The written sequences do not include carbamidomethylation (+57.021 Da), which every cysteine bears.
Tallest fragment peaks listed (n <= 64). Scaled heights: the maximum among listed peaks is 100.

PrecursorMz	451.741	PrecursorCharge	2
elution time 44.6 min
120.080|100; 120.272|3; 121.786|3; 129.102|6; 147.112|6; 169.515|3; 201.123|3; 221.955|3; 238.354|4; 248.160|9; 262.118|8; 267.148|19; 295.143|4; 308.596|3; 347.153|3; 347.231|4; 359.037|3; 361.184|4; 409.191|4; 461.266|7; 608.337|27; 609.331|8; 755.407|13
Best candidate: FFFNVTK
Confidence: near certain, 99%
Alternatives: none in contention
PTMs: none; Monoisotopic mass: 901.4698 Da; Protein: CABIT domain-containing protein (C35E7.6, O61770); Organism: Caenorhabditis elegans; Residues the ladder does not order: none
Peak labels: 120.080 -> imm(F), 129.102 -> y1-H2O, 147.112 -> y1, 201.123 -> int. VT, 248.160 -> y2, 262.118 -> int. FN, 267.148 -> a2, 295.143 -> b2, 347.231 -> y3, 361.184 -> int. FNV, 461.266 -> y4, 608.337 -> y5, 755.407 -> y6

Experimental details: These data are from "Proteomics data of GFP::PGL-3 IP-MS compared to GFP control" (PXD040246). Species of origin: Caenorhabditis elegans. Recorded for this sample: material: embryos; treatment: heat stress (26 °C); extract: GFP-Trap immunoprecipitation. Digest: trypsin. MS2 spectra: HCD, acquired on Orbitrap Exploris 480.